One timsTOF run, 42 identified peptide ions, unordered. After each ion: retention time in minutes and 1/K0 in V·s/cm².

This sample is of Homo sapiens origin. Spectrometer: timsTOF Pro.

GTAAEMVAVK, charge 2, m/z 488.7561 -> 1/K0 0.813, RT 31.7 min
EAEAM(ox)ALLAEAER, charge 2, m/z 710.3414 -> 1/K0 0.994, RT 55.8 min
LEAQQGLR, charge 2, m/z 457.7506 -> 1/K0 0.821, RT 22.1 min
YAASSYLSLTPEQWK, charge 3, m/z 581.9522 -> 1/K0 0.879, RT 71.4 min
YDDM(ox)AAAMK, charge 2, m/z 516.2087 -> 1/K0 0.845, RT 22.1 min
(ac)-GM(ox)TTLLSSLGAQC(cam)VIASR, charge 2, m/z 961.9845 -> 1/K0 1.147, RT 69.3 min
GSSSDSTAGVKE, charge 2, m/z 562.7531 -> 1/K0 0.846, RT 7.8 min
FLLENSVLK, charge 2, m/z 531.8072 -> 1/K0 0.887, RT 63.0 min
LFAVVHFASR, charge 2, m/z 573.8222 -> 1/K0 0.937, RT 52.4 min
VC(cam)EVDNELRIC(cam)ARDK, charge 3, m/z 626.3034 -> 1/K0 0.862, RT 41.5 min
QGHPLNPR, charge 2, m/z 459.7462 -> 1/K0 0.812, RT 6.7 min
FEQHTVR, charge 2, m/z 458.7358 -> 1/K0 0.810, RT 5.1 min
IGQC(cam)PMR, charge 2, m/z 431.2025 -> 1/K0 0.773, RT 18.8 min
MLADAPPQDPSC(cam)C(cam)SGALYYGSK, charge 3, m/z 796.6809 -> 1/K0 0.962, RT 55.1 min
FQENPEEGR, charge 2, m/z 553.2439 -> 1/K0 0.859, RT 21.7 min
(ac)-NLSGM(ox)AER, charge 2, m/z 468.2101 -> 1/K0 0.805, RT 21.9 min
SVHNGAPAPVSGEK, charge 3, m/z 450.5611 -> 1/K0 0.812, RT 16.6 min
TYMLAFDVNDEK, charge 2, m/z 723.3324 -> 1/K0 1.020, RT 64.6 min
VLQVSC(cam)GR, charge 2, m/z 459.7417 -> 1/K0 0.815, RT 23.5 min
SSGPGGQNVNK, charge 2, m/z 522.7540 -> 1/K0 0.817, RT 0.4 min
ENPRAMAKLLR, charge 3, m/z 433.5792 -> 1/K0 0.783, RT 31.6 min
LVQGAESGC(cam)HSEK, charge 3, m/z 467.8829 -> 1/K0 0.793, RT 9.0 min
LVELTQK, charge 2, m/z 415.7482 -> 1/K0 0.773, RT 27.9 min
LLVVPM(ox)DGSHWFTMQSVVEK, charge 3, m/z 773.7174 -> 1/K0 0.919, RT 79.9 min
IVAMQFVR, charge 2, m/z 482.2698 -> 1/K0 0.828, RT 51.6 min
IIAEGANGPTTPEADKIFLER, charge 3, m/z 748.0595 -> 1/K0 0.980, RT 60.7 min
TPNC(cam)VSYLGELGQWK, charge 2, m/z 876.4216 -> 1/K0 1.084, RT 73.0 min
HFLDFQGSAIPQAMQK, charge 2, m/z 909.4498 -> 1/K0 1.137, RT 64.1 min
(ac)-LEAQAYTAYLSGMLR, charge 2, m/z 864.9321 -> 1/K0 1.109, RT 105.3 min
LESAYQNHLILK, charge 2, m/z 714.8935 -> 1/K0 1.019, RT 42.4 min
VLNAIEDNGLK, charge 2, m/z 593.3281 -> 1/K0 0.928, RT 43.7 min
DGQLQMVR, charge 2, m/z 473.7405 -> 1/K0 0.817, RT 33.2 min
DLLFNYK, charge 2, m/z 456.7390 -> 1/K0 0.792, RT 59.5 min
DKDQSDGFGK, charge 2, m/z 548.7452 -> 1/K0 0.844, RT 4.2 min
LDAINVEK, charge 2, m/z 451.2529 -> 1/K0 0.830, RT 33.5 min
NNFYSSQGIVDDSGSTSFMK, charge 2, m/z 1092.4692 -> 1/K0 1.217, RT 63.2 min
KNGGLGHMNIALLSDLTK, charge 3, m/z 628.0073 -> 1/K0 0.862, RT 66.5 min
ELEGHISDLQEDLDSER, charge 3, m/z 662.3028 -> 1/K0 0.875, RT 55.6 min
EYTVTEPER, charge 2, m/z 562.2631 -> 1/K0 0.864, RT 29.2 min
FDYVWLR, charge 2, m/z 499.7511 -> 1/K0 0.855, RT 68.2 min
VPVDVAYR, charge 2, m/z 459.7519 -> 1/K0 0.817, RT 35.9 min
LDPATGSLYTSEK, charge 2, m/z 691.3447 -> 1/K0 0.985, RT 41.5 min